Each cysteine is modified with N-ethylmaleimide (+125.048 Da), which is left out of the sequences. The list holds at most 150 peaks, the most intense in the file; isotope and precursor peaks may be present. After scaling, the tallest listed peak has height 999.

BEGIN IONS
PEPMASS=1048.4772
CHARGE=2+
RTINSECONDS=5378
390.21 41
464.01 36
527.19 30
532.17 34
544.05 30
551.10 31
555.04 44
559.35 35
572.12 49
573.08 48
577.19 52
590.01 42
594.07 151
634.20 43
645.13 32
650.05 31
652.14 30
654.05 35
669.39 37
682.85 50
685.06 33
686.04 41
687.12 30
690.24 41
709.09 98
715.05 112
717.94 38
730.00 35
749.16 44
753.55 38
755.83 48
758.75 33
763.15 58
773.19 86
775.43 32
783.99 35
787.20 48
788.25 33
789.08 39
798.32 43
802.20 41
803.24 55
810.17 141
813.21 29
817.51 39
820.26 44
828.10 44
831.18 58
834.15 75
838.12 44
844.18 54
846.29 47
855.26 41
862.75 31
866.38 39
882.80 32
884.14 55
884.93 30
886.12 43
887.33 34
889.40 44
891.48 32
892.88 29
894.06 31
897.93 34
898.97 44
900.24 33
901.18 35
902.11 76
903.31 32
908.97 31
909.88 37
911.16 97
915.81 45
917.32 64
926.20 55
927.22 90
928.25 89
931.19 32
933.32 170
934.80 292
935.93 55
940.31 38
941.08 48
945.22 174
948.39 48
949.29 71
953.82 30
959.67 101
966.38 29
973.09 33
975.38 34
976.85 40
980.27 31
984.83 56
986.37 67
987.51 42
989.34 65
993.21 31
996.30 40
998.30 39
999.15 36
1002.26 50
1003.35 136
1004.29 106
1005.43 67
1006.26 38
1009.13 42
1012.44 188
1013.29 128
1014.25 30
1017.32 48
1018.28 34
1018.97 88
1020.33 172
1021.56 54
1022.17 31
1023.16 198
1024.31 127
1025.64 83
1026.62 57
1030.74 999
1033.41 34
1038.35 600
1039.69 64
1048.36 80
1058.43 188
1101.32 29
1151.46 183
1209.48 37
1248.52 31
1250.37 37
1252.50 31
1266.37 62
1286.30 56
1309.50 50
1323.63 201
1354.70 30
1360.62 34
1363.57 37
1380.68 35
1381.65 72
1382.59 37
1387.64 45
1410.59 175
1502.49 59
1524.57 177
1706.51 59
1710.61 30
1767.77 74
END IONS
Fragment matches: y(4) at 390.21 | y(6) at 594.07 | y(7) at 709.09 | y(8) at 810.17 | y(10) at 1038.35 | y(11) at 1151.46 | y(13) at 1323.63 | y(14) at 1410.59 | y(15) at 1524.57 | y(16) at 1710.61 | y(17) at 1767.77 | y(18)(2+) at 934.80 | b(5) at 572.12 | b(7) at 773.19 | b(9) at 945.22 | b(10) at 1058.43 | b(13) at 1387.64 | b(14) at 1502.49 | b(16) at 1706.51 | y(6)-NH3 at 577.19 | y(10)-H2O at 1020.33 | y(12)-H2O at 1248.52 | b(8)-NH3 at 813.21 | b(9)-H2O at 927.22 | a(9) at 917.32
Peptide: NITGWNSGDIPMTDGFGTGR, almost certain
Modified residues: none | Chemical formula: C89H134N26O31S | Measured neutral mass: 2094.940 Da | Order taken from the database: N1-I2, G8-D9, P11-M12, G15-F16, G17-R20

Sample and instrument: The proteins were cleaved with trypsin. Instrument = Orbitrap Fusion Lumos; fragmentation = CID. Expect fragment mass errors of up to 0.5 m/z.